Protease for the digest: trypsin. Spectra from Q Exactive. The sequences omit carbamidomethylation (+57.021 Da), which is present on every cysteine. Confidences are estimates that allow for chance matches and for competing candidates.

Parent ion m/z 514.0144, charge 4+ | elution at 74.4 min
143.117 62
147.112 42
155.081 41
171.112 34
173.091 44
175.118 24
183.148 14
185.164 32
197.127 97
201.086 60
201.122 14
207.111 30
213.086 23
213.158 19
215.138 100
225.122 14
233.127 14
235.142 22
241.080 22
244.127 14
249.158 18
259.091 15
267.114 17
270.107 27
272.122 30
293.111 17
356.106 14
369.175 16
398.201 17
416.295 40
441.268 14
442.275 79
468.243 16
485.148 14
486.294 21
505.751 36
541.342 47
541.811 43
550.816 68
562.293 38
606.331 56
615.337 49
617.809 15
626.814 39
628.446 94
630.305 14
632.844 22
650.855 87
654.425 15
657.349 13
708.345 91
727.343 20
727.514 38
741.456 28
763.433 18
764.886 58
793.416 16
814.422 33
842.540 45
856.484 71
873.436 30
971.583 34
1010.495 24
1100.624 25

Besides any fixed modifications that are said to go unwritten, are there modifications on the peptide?
None to report.

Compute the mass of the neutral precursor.
2052.028 Da, calculated as (m/z − 1.00728) × 4.

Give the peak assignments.
m/z 147.11: y1+ +K
m/z 630.31: y5+
m/z 873.44: y7+ +SR
m/z 1010.50: y8+ +H
m/z 505.75: y8++
m/z 562.29: y9++ +L
m/z 626.81: y10++ +E
m/z 708.35: y11++ +Y
m/z 764.89: y12++ +L
m/z 814.42: y13++ +V
m/z 155.08: b2+ +GP
m/z 270.11: b3+ +D
m/z 617.81: y10-H2O++
m/z 272.12: internal-DGV
m/z 369.18: internal-PDGV
m/z 468.24: internal-PDGVV

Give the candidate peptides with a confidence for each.
GPDGVVLYELHSRPEQEK (confidence 0.99)